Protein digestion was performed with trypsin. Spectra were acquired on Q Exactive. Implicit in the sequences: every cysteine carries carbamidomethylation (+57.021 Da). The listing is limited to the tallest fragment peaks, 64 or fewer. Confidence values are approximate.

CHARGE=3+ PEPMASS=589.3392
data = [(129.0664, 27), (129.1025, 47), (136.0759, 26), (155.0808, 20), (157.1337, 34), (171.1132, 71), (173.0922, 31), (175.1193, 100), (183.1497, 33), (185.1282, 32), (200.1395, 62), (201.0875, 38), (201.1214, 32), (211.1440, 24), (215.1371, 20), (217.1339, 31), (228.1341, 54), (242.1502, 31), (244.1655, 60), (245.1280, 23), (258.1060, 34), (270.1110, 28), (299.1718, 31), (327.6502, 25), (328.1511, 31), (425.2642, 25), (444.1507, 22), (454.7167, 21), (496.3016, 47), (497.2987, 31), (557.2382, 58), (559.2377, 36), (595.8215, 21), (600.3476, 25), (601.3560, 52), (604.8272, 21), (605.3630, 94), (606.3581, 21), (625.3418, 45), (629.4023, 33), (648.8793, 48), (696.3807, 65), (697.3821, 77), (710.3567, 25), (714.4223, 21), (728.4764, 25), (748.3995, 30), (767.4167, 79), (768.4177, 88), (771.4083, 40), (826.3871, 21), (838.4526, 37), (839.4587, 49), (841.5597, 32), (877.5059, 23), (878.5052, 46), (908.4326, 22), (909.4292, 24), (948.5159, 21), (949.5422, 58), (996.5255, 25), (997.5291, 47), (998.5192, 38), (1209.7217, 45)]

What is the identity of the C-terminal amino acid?
It is lysine (K).

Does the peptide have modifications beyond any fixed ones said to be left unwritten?
No, none.

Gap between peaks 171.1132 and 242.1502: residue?
That is a gap of 71.0370, so it matches alanine (A) (residue mass 71.0371).

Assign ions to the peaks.
244.1655 is y2, 629.4023 is y6, 728.4764 is y7, 841.5597 is y8, 1209.7217 is y12, 605.3630 is y12^2, 648.8793 is y13^2, 171.1132 is b2, 242.1502 is b3, 826.3871 is b9, 129.1025 is y1-18

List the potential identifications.
IGAEVSPGDVLVGKVTPK (confident, 99%)
Probably co-isolated: CPADLPLGTAAAEAHLR [z=3] - 175.1193 is y1, 425.2642 is y3, 496.3016 is y4, 557.2382 is b5, 625.3418 is y5, 696.3807 is y6, 767.4167 is y7, 838.4526 is y8, 996.5255 is y10